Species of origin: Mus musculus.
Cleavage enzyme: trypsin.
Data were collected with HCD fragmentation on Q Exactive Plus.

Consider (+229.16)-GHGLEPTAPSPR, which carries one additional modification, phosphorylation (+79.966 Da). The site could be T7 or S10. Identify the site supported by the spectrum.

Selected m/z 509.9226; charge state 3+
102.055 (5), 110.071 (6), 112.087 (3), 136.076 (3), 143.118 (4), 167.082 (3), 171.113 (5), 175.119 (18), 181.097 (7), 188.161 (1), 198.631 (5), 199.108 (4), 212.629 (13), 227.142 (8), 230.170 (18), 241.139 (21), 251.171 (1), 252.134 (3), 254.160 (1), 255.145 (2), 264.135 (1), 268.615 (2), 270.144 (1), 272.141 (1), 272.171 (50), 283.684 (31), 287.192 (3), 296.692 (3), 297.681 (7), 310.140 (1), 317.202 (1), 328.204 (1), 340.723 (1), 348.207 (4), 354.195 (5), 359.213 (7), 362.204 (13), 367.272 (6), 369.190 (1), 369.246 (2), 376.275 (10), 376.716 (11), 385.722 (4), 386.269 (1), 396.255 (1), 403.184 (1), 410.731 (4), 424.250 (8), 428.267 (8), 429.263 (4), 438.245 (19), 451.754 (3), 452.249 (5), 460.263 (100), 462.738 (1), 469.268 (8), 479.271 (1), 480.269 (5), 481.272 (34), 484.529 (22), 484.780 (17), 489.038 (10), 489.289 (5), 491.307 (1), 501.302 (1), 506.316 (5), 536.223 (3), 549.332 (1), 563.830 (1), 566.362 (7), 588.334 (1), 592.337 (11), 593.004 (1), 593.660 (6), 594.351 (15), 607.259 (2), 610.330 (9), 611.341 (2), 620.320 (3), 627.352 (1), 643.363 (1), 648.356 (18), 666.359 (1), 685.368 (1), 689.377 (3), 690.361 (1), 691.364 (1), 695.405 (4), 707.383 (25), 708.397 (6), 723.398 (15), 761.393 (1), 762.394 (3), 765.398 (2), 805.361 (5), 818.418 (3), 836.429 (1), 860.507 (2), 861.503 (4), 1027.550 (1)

When tested against y4++ at 268.615, y4 at 536.223 and y5 at 607.259, the placement at S10 holds and the placement at T7 does not. Result: site S10, (+229.16)-GHGLEPTAPS(+79.97)PR.

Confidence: 99%
Ion assignments: 272.171 -> y2; 481.272 -> b3; 707.383 -> y7-H3PO4; 241.139 -> b3++; 438.245 -> y4-H3PO4; 175.119 -> y1; 230.170 -> cleaved tag; 594.351 -> b4; 723.398 -> b5; 362.204 -> b5++; 212.629 -> b2++; 610.330 -> y6-H3PO4; 424.250 -> b2; 566.362 -> a4; 297.681 -> b4++; 110.071 -> imm H; 805.361 -> y7; 102.055 -> imm E; 452.249 -> b7-H2O++; 354.195 -> y7-H3PO4++; 695.405 -> a5; 410.731 -> b6++; 252.134 -> PTA-H2O internal; 112.087 -> imm R-NH3; 536.223 -> y4; 287.192 -> b1; 255.145 -> y2-NH3; 268.615 -> y4++; 607.259 -> y5; 254.160 -> y2-H2O; 396.255 -> a2; 403.184 -> y7++; 270.144 -> PTA internal; 836.429 -> y8-H3PO4